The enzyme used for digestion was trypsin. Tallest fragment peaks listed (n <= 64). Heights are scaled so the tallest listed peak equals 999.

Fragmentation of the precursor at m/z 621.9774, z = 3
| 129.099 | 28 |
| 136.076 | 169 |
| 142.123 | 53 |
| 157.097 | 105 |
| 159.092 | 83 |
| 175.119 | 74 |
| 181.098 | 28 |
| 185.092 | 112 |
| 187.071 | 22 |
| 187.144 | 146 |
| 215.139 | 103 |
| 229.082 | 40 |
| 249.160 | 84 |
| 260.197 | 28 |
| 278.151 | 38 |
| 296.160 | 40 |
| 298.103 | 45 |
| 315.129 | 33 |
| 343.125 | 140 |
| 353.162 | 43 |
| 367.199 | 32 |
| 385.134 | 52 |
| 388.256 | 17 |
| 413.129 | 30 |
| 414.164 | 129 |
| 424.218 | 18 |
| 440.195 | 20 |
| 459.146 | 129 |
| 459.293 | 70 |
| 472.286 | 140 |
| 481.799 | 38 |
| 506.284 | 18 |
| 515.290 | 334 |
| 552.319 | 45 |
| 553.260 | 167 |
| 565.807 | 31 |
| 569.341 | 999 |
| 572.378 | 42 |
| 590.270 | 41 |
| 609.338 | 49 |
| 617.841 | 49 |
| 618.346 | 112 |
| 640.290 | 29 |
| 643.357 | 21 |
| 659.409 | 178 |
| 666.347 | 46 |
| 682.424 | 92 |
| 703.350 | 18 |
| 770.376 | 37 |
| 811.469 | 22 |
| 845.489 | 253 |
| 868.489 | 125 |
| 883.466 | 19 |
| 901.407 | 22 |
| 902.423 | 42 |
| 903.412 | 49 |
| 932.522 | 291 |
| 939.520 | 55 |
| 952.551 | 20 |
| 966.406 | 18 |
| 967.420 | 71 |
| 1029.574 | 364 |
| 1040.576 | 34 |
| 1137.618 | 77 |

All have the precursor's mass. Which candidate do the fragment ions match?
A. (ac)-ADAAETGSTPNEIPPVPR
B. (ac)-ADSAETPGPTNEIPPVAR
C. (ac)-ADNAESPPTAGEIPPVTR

It's C: (ac)-ADNAESPPTAGEIPPVTR. Tally of matched b and y ions: 2 for A, 2 for B and 13 for C.

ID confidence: very high, 99%
Matched peaks: 175.119 [y1], 229.082 [b2], 278.151 [internal PPT-H2O], 296.160 [internal PPT], 315.129 [a3], 343.125 [b3], 367.199 [internal PPTA], 414.164 [b4], 424.218 [internal PPTAG], 472.286 [y4], 552.319 [y5-NH3], 553.260 [internal PPTAGE], 569.341 [y5], 617.841 [y12++], 682.424 [y6], 811.469 [y7], 868.489 [y8], 939.520 [y9], 1040.576 [y10], 1137.618 [y11]